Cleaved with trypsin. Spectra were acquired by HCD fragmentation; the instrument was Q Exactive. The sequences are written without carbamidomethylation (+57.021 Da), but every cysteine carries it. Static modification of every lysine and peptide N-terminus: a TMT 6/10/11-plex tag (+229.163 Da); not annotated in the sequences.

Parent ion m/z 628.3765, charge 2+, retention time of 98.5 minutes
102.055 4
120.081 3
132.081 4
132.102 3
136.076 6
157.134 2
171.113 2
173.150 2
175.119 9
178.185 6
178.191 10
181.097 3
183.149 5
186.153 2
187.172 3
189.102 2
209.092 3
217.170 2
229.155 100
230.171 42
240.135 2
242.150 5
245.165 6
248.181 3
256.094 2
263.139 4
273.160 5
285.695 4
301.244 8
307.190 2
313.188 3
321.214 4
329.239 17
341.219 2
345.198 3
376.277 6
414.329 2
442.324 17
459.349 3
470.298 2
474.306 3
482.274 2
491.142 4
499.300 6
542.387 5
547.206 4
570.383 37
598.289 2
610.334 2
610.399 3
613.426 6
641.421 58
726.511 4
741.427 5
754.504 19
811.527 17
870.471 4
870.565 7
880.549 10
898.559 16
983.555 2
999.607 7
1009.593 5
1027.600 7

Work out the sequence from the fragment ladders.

From precursor m/z 628.3765 and charge 2+, the neutral mass comes to 1254.738 Da.

b ladder, starting at 1.007 for a proton, read from the N-terminus:
b1 329.239: +328.232 = V with the terminal +229.16
b2 442.324: +113.085 = L/I
b3 570.383: +128.059 = Q
b4 641.421: +71.038 = A
b5 754.504: +113.083 = L/I
b6 811.527: +57.023 = G
b7 898.559: +87.032 = S
b8 1027.600: +129.041 = E
MH+ less water exceeds the last b ion by 210.14, corresponding to a gap that fits L/I + P (order open)

Partial sequence: VLQALGSE[gap 210.14]. Each L may be isoleucine.

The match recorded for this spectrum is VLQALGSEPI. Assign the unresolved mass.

PI accounts for the 210.14 gap (calc. 210.137).
Its calculated mass is 1254.739 Da, and the precursor gives 1254.738.

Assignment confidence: 99%
Annotation: [(102.055, "Imm-E"), (132.102, "y1"), (171.113, "LG internal"), (229.155, "y2"), (230.171, "whole tag"), (242.150, "LQ internal"), (301.244, "a1"), (313.188, "LQA internal"), (329.239, "b1"), (414.329, "a2"), (442.324, "b2"), (542.387, "a3"), (570.383, "b3"), (613.426, "a4"), (641.421, "b4"), (726.511, "a5"), (754.504, "b5"), (811.527, "b6"), (870.565, "a7"), (880.549, "b7-H2O"), (898.559, "b7"), (999.607, "a8"), (1009.593, "b8-H2O"), (1027.600, "b8")]